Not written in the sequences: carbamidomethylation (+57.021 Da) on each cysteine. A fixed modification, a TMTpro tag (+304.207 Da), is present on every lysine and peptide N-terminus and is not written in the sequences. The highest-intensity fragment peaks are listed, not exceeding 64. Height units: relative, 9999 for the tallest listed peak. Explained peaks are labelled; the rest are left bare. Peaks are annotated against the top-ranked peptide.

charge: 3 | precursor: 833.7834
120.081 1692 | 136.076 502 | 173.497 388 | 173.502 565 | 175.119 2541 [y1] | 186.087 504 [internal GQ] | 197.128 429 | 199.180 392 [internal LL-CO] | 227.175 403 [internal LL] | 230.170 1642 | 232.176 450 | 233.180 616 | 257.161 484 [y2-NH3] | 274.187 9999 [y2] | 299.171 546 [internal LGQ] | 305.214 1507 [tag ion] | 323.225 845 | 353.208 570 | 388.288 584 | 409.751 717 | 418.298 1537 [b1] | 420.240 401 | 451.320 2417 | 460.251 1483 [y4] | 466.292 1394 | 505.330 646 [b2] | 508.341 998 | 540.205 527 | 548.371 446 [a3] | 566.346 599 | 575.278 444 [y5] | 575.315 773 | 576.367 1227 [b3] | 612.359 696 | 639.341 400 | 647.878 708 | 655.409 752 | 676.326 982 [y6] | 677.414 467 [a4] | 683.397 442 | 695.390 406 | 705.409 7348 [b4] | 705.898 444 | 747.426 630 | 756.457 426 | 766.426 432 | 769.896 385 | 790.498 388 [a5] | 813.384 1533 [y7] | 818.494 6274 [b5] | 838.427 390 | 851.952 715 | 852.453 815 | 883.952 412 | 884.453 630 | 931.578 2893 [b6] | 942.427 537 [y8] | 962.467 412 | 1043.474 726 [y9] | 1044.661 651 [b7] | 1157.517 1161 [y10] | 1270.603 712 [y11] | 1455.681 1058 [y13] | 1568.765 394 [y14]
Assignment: LSAELLLGQLNTEHTDADVR - secure, 99%
Calculated monoisotopic mass: 2498.3301 Da

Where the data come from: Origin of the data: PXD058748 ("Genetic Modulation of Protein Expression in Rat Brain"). The biological material was derived from Rattus norvegicus. Sample details: material: whole brain. The digestion used trypsin. MS2 spectra: HCD, acquired on Orbitrap Fusion.